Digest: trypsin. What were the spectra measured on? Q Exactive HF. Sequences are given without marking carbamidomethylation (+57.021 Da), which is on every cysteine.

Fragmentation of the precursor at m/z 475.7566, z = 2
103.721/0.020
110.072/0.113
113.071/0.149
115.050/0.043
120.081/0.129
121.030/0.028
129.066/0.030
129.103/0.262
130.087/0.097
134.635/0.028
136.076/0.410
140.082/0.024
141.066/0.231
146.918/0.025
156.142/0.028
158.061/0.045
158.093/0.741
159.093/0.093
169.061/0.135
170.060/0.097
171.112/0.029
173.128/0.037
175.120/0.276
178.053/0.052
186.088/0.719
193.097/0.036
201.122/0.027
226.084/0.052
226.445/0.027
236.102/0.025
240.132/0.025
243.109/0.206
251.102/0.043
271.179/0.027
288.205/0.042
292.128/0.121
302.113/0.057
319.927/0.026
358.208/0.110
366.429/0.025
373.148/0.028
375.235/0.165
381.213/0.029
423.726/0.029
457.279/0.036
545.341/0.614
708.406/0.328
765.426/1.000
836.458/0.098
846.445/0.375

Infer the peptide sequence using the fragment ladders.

Precursor at m/z 475.7566 and 2+, hence neutral mass 949.499 Da.

The y ladder begins at 19.018 (water plus a proton) and is read from the C-terminus:
y1 175.120: +156.102 = R
y2 288.205: +113.085 = L/I
y3 375.235: +87.030 = S
y5 545.341: +170.106 = possibly A + V, or G + L/I (order not shown)
y6 708.406: +163.065 = Y
y7 765.426: +57.020 = G
y8 836.458: +71.032 = A
Remainder from the last y ion to MH+: 114.05 = N

The b ions, taken from the N-terminus, build up from a proton (1.007):
b2 186.088: +185.081 = possibly A + N, or G + Q (order not shown)
b3 243.109: +57.021 = G

What the steps support is NAGY[170.106 Da]SLR; they leave the rest open. I and L are not distinguished.

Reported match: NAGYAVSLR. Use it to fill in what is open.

170.106 = AV (calculated 170.106)
Total: 949.498 Da calculated, 949.499 Da from the precursor.

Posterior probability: 99%
Identified fragments: 175.120: y(1), 288.205: y(2), 375.235: y(3), 545.341: y(5), 708.406: y(6), 765.426: y(7), 836.458: y(8), 186.088: b(2), 243.109: b(3), 271.179: y(2)-17, 358.208: y(3)-17, 457.279: y(4)-17, 169.061: b(2)-17, 226.084: b(3)-17, 158.093: a(2), 129.066: int AG, 171.112: int AV, 173.128: int SL-28, 201.122: int SL, 292.128: int AGY, 136.076: imm(Y)